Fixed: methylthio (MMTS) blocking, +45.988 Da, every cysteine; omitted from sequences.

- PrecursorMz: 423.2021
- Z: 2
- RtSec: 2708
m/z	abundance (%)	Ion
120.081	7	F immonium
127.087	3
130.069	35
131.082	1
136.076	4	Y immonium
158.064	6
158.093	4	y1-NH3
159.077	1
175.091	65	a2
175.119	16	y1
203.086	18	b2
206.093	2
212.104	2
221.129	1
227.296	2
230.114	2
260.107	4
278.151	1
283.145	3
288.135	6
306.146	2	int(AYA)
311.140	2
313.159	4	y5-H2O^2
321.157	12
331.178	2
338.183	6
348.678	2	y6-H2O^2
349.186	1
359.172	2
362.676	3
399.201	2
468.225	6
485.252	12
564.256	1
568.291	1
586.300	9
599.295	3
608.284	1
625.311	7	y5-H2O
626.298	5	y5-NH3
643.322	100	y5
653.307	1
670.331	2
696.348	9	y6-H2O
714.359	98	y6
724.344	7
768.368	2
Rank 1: MAYAFSR, 0.70

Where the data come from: The sample comes from Arabidopsis thaliana. Sample conditions: strain: Col-0; material: seedlings, 7-day-old; extract: streptavidin pull-down of biotinylated proteins, on-bead trypsin digest. Protease for the digest: trypsin. The instrument in this experiment was Orbitrap Exploris 480; ions were fragmented by HCD.